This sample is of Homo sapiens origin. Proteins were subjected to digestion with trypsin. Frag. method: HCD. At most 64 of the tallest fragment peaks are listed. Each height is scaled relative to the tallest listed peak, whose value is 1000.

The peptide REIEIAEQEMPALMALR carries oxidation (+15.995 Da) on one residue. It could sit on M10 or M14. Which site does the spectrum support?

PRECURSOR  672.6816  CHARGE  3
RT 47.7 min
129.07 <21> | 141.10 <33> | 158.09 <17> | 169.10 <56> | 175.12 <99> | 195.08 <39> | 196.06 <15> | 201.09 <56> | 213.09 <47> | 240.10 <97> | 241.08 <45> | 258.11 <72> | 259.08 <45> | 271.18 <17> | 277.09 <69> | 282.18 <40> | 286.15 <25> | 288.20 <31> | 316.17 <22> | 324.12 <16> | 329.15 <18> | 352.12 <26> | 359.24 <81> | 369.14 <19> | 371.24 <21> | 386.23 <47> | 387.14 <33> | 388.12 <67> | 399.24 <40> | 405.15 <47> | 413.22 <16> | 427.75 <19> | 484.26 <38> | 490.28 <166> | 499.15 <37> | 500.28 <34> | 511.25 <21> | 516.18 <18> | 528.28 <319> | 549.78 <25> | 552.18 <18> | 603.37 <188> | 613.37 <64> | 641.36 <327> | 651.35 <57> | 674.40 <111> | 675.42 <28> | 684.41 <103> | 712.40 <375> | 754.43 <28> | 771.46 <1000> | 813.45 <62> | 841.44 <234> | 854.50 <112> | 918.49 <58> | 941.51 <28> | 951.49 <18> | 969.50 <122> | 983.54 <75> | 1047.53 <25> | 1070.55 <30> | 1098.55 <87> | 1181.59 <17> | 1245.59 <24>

The ions y4 at 490.28, y5 at 603.37 and y7 at 771.46 fit M10 and not M14. The modification lies on M10, hence REIEIAEQEM[Oxidation]PALMALR.

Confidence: very high
Fragment annotation:
141.10	internal-PA-CO
158.09	y1-NH3
169.10	internal-PA
175.12	y1
201.09	internal-AE
240.10	internal-EQ-H2O
258.11	internal-EQ
259.08	internal-EM[Oxidation]-H2O
271.18	y2-NH3
277.09	internal-EM[Oxidation]
282.18	internal-PAL
286.15	b2
288.20	y2
316.17	internal-ALM
329.15	internal-AEQ
359.24	y3
371.24	a3
386.23	y7^2
387.14	internal-QEM[Oxidation]-H2O
399.24	b3
405.15	internal-QEM[Oxidation]
413.22	internal-PALM
484.26	internal-PALMA
490.28	y4
500.28	a4
511.25	b4-NH3
528.28	b4
549.78	b9^2
603.37	y5
613.37	a5
641.36	b5
651.35	p-CH4SO^3
674.40	y6
684.41	a6
712.40	b6
754.43	y7-NH3
771.46	y7
813.45	a7
841.44	b7
854.50	y8-CH4SO
918.49	y8
941.51	a8
951.49	b8-H2O
969.50	b8
983.54	y9-CH4SO
1047.53	y9
1070.55	a9
1098.55	b9
1181.59	b10-CH4SO
1245.59	b10